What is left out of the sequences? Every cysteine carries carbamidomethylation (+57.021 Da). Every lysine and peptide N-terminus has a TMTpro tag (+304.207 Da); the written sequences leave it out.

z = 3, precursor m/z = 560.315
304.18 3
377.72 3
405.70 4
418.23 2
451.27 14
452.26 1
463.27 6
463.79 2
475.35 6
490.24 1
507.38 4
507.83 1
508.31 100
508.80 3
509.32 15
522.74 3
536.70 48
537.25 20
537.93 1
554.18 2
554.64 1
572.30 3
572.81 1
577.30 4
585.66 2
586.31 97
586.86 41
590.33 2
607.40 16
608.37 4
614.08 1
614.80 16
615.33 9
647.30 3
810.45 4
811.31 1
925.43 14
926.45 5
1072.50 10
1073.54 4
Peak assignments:
451.27  y1 +K
508.31  y2 +G
607.40  y3 +V
304.18  y3(2+)
377.72  y4(2+) +F
590.33  b3 +GEV
647.30  b4 +G
810.45  b5 +Y
405.70  b5(2+)
925.43  b6 +D
1072.50  b7 +F
536.70  b7(2+)
586.31  b8(2+) +V
614.80  b9(2+) +G
572.30  b3-H2O
577.30  b8-H2O(2+)
452.26  y1 M+1
608.37  y3 M+1
811.31  b5 M+1
926.45  b6 M+1
1073.54  b7 M+1
Candidate: GEVGYDFVGK - high
Mods: only the fixed ones
Chemical formula: C65[13C]14H121N13[15N]4O22
Calculated mass: 1677.9223 Da
From protein: Protein-export membrane protein SecF (secF, A0A291Q488)
Residues: 14-23
Neutral mass: 1677.923 Da

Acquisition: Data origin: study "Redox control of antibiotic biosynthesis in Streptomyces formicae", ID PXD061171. Sampled organism(s): Streptomyces formicae. Recorded for this sample: material: whole-cell biomass; medium: SFM agar; time: 5 days growth. Proteins were proteolysed with trypsin. These are CID spectra acquired on Orbitrap Eclipse. The fragment scans are low resolution (about ±0.5 m/z).